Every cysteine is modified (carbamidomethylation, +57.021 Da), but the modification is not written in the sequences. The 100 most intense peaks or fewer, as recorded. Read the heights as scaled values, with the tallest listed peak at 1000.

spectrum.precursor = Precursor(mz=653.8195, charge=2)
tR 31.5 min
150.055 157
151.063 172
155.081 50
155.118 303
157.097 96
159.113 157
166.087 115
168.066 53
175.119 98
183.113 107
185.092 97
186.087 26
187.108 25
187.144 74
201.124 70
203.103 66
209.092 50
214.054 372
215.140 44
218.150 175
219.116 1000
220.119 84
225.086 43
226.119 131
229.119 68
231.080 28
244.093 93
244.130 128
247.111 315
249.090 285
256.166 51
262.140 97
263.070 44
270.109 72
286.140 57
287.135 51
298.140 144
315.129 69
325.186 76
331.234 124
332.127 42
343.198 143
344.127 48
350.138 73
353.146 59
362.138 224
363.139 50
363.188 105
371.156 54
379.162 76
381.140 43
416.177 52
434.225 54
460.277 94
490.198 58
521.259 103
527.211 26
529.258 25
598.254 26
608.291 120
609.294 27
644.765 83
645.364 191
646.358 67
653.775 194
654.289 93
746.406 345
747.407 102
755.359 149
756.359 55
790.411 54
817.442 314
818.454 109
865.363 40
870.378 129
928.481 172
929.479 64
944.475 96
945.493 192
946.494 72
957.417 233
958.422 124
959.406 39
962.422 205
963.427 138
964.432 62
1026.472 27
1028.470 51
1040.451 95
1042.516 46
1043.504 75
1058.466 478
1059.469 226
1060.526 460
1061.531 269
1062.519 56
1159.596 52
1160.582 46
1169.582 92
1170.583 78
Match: M[Oxidation]VDQATGQELAK 99%
PTMs: oxidation on M1
Matched intensity: 40%
Bond coverage: 8 of 11
Measured neutral mass: 1305.624 Da
Fragment matches: 183.113 b2-CH4SO, 201.124 y2-NH3, 218.150 y2, 219.116 a2, 220.119 a2 iso1, 247.111 b2, 287.135 int TGQ, 298.140 b3-CH4SO, 315.129 int DQA, 331.234 y3, 344.127 b3-H2O, 362.138 b3, 363.139 b3 iso1, 416.177 int DQAT, 460.277 y4, 490.198 b4, 746.406 y7, 747.407 y7 iso1, 817.442 y8, 928.481 y9-NH3, 929.479 y9-NH3 iso1, 945.493 y9, 946.494 y9 iso1, 1042.516 y10-H2O, 1043.504 y10-NH3, 1060.526 y10, 1061.531 y10 iso1, 1159.596 y11

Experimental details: Enzymatic digestion was performed using trypsin. Data were collected on Q Exactive.